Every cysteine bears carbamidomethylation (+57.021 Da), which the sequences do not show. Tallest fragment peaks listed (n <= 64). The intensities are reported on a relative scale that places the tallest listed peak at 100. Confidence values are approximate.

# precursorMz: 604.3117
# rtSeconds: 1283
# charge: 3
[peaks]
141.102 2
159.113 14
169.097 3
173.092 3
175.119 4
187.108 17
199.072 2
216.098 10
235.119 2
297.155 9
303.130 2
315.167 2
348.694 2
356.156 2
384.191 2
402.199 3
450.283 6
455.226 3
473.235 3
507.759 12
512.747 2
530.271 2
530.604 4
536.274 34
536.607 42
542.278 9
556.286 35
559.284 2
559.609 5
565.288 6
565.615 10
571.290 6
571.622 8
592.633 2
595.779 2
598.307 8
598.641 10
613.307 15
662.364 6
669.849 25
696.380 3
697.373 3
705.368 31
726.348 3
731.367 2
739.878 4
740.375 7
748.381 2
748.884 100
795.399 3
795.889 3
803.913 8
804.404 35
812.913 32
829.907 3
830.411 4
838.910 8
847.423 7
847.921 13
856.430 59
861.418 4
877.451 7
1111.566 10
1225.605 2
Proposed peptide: VSQSALNPHQSPDFKR, 99%
Formula: C78H123N25O25 | Theoretical neutral mass: 1809.9122 Da | Precursor mass error: +0.6 ppm | Explained intensity: 77% | Precursor neutral mass: 1809.913 Da | Residues whose order the peaks leave open: Q10-S11, P12-D13, F14-K15
Fragment matches: 159.113 (a_2), 169.097 (b_2-H2O), 175.119 (y_1), 187.108 (b_2), 216.098 (int SQ), 235.119 (int PH), 297.155 (b_3-H2O), 303.130 (int SQS), 315.167 (b_3), 384.191 (b_4-H2O), 402.199 (b_4), 450.283 (y_3), 455.226 (b_5-H2O), 473.235 (b_5), 507.759 (y_8^2), 542.278 (y_14^3), 556.286 (y_9^2), 571.290 (y_15^3), 571.622 (y_15^3 13C), 598.307 (parent-H2O^3), 598.641 (parent-NH3^3), 613.307 (y_10^2), 662.364 (y_5), 669.849 (y_11^2), 705.368 (y_12^2), 739.878 (y_13-H2O^2), 740.375 (y_13-NH3^2), 748.884 (y_13^2), 803.913 (y_14-H2O^2), 804.404 (y_14-NH3^2), 812.913 (y_14^2), 847.423 (y_15-H2O^2), 847.921 (y_15-NH3^2), 856.430 (y_15^2), 877.451 (y_7), 1111.566 (y_9), 1225.605 (y_10)

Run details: Sample conditions: run type: standard. Tandem mass spectra were obtained by HCD. The peptides are synthetic standards.